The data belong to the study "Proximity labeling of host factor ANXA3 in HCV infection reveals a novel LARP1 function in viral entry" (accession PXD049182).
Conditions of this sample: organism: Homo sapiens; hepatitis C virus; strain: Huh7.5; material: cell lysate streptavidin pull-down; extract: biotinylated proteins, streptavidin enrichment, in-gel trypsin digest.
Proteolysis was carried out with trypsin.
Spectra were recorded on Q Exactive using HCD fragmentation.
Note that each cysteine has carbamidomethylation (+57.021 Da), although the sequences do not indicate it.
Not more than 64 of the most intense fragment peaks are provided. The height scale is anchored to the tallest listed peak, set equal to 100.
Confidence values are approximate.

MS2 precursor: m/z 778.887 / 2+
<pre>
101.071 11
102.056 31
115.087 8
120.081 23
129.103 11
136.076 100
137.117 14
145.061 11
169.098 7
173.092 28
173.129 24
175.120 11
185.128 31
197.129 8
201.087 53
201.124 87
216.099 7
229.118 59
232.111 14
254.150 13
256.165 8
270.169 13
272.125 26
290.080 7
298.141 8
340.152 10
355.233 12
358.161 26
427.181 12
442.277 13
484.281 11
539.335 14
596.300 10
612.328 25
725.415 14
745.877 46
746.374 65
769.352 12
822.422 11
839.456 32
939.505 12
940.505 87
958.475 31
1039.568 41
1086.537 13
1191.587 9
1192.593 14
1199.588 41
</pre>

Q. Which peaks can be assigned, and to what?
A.
185.128 → y1 +R[Label:13C(6)15N(4)]
256.165 → y2 +A
355.233 → y3 +V
484.281 → y4 +E
612.328 → y5 +Q
725.415 → y6 +L
839.456 → y7 +N
940.505 → y8 +T
1039.568 → y9 +V
1199.588 → y10 +C
229.118 → b2 +DL
358.161 → b3 +E
822.422 → y7-NH3
340.152 → b3-H2O
201.124 → a2
216.099 → internal-TN
290.080 → internal-EC
101.071 → immonium Q
102.056 → immonium E

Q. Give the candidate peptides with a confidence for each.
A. DLECVTNLQEVAR[Label:13C(6)15N(4)]
ID confidence: very high

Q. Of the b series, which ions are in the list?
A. b2 and b3.

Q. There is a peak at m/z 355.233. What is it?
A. m/z 355.233 is y3: the last 3 residues (VAR), charge 1+.

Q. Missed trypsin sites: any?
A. The peptide contains none.

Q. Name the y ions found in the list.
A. y1, y2, y3, y4, y5, y6, y7, y8, y9 and y10.